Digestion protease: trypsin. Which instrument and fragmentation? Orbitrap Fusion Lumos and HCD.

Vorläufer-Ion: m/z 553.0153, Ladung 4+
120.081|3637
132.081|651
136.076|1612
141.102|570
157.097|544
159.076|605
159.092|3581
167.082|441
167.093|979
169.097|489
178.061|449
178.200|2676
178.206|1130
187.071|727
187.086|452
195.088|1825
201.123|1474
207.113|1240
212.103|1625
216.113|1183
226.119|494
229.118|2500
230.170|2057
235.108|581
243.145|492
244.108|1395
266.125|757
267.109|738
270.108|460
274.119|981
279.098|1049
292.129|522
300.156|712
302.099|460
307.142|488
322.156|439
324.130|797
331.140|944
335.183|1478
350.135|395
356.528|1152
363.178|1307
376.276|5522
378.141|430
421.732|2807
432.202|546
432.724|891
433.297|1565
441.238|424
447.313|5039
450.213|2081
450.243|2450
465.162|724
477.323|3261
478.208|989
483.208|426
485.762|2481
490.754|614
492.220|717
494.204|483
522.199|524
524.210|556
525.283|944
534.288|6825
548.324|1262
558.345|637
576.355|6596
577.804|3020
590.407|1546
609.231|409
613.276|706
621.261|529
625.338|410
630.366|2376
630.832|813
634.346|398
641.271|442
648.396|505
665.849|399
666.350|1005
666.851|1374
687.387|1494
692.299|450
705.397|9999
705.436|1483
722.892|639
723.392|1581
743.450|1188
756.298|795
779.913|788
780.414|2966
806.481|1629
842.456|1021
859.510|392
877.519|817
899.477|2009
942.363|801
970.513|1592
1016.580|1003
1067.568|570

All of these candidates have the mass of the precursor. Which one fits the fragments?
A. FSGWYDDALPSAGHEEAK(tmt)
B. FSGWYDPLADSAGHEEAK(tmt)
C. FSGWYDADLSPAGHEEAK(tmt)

It is C, FSGWYDADLSPAGHEEAK(tmt). b and y ion matches: 18 for A, 15 for B and 21 for C.

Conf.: 99%
Annotated peaks:
- y1 +K(tmt), 376.276
- y2 +A, 447.313
- y3 +E, 576.355
- y4 +E, 705.397
- y5 +H, 842.456
- y5++, 421.732
- y6 +G, 899.477
- y6++, 450.243
- y7 +A, 970.513
- y7++, 485.762
- y8 +P, 1067.568
- y8++, 534.288
- y8+++, 356.528
- y9++ +S, 577.804
- y10++ +L, 634.346
- b2 +FS, 235.108
- b3 +G, 292.129
- b4 +W, 478.208
- b5 +Y, 641.271
- b6 +D, 756.298
- b8 +AD, 942.363
- y3-H2O, 558.345
- y4-H2O, 687.387
- y6-H2O++, 441.238
- y8-H2O++, 525.283
- y10-H2O++, 625.338
- b3-H2O, 274.119
- a2, 207.113
- a4, 450.213
- a5, 613.276
- PA-CO internal, 141.102
- DA-CO internal, 159.076
- GH-CO internal, 167.093
- PA internal, 169.097
- DA internal, 187.071
- GH internal, 195.088
- LS internal, 201.123
- GW-CO internal, 216.113
- PAG internal, 226.119
- DL internal, 229.118
- GW internal, 244.108
- AGH internal, 266.125
- HE internal, 267.109
- YD internal, 279.098
- ADL internal, 300.156
- DAD internal, 302.099
- GHE internal, 324.130
- SGW internal, 331.140
- YDA internal, 350.135
- PAGH internal, 363.178
- YDAD internal, 465.162
- PAGHE internal, 492.220
- SGWY internal, 494.204
- GWYD internal, 522.199
- PAGHEE internal, 621.261
- imm(F), 120.081
- imm(Y), 136.076
- imm(W), 159.092
- tag ion, 230.170